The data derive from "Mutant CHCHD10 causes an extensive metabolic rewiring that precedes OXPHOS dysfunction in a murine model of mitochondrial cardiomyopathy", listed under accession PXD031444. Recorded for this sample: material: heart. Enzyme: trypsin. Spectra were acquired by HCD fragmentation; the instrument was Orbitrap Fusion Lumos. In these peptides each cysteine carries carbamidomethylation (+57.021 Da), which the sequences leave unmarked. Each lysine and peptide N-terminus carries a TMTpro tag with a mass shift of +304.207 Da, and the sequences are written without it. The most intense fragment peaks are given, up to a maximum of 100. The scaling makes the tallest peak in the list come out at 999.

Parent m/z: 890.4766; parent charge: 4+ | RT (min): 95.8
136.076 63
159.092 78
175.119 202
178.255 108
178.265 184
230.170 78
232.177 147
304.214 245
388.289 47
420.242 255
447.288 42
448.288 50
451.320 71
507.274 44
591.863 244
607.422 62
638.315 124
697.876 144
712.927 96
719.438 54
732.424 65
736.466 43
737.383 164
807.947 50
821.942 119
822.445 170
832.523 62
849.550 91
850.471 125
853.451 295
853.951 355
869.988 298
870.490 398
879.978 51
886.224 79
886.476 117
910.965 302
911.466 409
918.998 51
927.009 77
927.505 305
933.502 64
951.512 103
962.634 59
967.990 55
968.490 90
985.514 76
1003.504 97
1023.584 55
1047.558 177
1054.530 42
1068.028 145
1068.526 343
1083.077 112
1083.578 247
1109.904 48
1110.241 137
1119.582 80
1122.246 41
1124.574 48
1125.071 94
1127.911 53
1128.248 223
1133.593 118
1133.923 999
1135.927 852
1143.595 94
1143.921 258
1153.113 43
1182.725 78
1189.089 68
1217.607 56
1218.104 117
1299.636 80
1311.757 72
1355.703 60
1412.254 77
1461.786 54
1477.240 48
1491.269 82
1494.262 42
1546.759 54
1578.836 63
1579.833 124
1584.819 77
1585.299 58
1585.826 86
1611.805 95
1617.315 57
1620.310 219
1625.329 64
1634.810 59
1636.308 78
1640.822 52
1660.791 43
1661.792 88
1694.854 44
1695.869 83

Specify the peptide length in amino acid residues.
Residue count: 26.

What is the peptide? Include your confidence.
DSMVLTWTRPVDDGGAEIEGYILEKR
Posterior probability: 99%
Other candidates: -

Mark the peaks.
175.119 is y1+, 607.422 is y2+, 304.214 is y2++, 736.466 is y3+, 849.550 is y4+, 962.634 is y5+, 1182.725 is y7+, 591.863 is y7++, 1311.757 is y8+, 712.927 is y9++, 869.988 is y13++, 927.505 is y14++, 1083.077 is y17++, 420.242 is b1+, 507.274 is b2+, 638.315 is b3+, 737.383 is b4+, 850.471 is b5+, 951.512 is b6+, 697.876 is b9++, 853.451 is b12++, 910.965 is b13++, 967.990 is b15++, 1003.504 is b16++, 1068.028 is b17++, 1124.574 is b18++, 1189.089 is b19++, 1217.607 is b20++, 719.438 is y3-NH3+, 832.523 is y4-NH3+, 918.998 is y14-NH3++, 933.502 is b6-H2O+, 1119.582 is b7-H2O+, 886.224 is p-NH3++++, 136.076 is Y immonium, 159.092 is W immonium, 853.951 is b12++ isotope, 870.490 is y13++ isotope, 886.476 is p-NH3++++ isotope, 911.466 is b13++ isotope, 968.490 is b15++ isotope, 1068.526 is b17++ isotope, 1083.578 is y17++ isotope, 1125.071 is b18++ isotope, 1218.104 is b20++ isotope

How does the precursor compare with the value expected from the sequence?
Expected m/z 890.4744; deviation +2.5 ppm.

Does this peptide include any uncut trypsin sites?
Count: 1. Location: after K25.

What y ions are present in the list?
y1, y2, y3, y4, y5, y7, y8, y9, y13, y14 and y17.

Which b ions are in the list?
b1, b2, b3, b4, b5, b6, b9, b12, b13, b15, b16, b17, b18, b19 and b20.